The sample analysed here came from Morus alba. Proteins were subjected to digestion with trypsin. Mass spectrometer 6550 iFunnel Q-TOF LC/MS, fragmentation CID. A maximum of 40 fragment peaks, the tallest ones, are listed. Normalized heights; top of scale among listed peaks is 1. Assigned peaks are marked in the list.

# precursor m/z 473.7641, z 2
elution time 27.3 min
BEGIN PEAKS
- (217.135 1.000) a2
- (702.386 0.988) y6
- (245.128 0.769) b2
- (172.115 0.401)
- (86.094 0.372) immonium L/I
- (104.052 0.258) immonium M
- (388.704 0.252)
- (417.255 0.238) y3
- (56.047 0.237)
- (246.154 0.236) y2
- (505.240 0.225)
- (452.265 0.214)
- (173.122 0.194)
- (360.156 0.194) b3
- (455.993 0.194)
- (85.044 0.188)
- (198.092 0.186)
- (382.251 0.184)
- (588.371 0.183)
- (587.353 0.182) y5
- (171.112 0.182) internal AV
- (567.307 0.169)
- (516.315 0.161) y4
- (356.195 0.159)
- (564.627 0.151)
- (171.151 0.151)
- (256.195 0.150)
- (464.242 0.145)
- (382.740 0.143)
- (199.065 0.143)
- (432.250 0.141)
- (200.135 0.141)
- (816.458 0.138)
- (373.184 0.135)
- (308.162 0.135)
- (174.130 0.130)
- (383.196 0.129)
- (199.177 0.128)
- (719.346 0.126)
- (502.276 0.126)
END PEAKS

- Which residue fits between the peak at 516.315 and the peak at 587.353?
  Observed difference: 71.038. Matching residue: alanine (A). Residue mass: 71.037.

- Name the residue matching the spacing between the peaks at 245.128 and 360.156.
  A gap of 115.028 fits aspartate (D), residue mass 115.027.

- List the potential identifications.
  MLDAVK[Carbamyl]AR
Conf.: 90%